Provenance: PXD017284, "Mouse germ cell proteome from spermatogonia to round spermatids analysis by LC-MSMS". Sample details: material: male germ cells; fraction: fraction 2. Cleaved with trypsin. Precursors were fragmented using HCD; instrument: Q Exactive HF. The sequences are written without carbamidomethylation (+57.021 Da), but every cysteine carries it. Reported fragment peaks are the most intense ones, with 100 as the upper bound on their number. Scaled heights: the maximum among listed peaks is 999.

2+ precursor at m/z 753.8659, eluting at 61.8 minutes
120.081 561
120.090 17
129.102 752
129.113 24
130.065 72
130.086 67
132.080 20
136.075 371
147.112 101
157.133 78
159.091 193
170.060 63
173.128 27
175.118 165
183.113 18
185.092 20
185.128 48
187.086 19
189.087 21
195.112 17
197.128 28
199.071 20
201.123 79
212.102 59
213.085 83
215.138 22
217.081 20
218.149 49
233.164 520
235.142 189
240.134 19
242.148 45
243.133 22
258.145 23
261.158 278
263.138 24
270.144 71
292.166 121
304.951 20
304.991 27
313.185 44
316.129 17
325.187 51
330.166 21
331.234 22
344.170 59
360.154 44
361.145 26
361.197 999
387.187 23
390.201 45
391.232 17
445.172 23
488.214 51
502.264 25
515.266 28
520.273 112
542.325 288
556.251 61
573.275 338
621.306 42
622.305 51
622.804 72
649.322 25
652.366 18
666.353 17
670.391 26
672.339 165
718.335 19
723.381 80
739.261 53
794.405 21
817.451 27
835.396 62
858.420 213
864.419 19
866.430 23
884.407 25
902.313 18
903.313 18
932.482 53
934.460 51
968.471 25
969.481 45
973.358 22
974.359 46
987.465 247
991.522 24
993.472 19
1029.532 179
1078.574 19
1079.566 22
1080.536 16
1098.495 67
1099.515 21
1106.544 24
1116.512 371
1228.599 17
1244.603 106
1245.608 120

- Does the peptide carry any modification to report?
  No.

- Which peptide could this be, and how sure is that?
  VYKEEWVPDWR
ID confidence: 0.99

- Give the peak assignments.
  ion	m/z
imm R	129.11
imm Y	136.08
imm W	159.09
y1	175.12
PD-CO internal	185.09
VP internal	197.13
PD internal	213.09
a2	235.14
KE-H2O internal	240.13
KE internal	258.15
b2	263.14
YK internal	292.17
EW internal	316.13
y2-NH3	344.17
y2	361.20
KEE internal	387.19
b3	391.23
EEW internal	445.17
b4-H2O	502.26
b4	520.27
y4-NH3	556.25
y4	573.28
y9^2	622.80
b5	649.32
y5	672.34
b6	835.40
y6	858.42
b7	934.46
y7	987.47
y8-H2O	1098.50
y8	1116.51
y9	1244.60
Likely co-fragmented peptide: FLESPDFQPNIAK, 2+, precursor 753.38. Ions: y1 147.11, y2 218.15, b2 261.16, y3 331.23, b3 390.20, y5 542.33, y6 670.39, y7 817.45, y8 932.48, y9 1029.53, y11 1245.61